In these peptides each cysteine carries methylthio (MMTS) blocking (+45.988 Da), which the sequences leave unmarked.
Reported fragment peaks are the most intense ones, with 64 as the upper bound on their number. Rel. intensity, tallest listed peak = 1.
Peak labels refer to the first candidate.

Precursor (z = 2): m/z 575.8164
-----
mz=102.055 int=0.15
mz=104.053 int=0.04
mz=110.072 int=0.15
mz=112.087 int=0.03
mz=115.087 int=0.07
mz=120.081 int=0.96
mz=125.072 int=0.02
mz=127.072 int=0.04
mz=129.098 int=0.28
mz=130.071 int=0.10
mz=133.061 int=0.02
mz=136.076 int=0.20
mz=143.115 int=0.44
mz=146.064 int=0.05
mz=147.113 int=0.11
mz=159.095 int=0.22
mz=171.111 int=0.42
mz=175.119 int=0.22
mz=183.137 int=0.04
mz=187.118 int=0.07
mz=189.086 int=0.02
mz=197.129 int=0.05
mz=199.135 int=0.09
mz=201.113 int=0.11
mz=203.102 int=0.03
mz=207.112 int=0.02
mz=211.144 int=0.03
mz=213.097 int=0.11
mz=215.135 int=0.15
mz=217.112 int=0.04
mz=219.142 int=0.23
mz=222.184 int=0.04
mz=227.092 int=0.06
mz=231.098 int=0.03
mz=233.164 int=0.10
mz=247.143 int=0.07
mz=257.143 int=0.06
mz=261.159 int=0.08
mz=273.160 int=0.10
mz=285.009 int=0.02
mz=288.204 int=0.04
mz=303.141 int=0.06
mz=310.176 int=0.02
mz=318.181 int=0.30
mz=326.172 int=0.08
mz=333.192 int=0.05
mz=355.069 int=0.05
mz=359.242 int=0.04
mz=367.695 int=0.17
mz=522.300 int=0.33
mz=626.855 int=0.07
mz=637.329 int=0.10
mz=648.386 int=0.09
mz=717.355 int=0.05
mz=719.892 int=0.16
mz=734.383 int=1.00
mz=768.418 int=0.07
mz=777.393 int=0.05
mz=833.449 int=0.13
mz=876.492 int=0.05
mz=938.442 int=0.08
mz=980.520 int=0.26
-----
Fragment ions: 175.119 y1, 522.300 y4, 637.329 y5, 734.383 y6, 367.695 y6^2, 833.449 y7, 980.520 y8, 171.111 b2, 318.181 b3, 717.355 y6-17, 143.115 a2, 197.129 int(VP), 247.143 int(VF), 326.172 int(PDI), 112.087 imm(R-17), 120.081 imm(F), 136.076 imm(Y)
Rank 1: AVFVPDIYAR (confident, 99%)
Modified residues: none
Elemental formula: C55H83N13O14
Cleavages seen: 6 of 9
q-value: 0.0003
From protein: E3 UFM1-protein ligase 1 (UFL1, Q5ZMG1)
Neutral mass: 1149.618 Da
Residues whose order the peaks leave open: A1-V2, I7-A9

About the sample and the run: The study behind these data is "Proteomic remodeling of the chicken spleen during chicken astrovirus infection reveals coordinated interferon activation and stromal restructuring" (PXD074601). The sample is from Gallus gallus. Experimental condition: strain: specific-pathogen-free White Leghorn; material: spleen; time: 4 days post-infection. Cleaved with trypsin. The measurements were made on Q Exactive.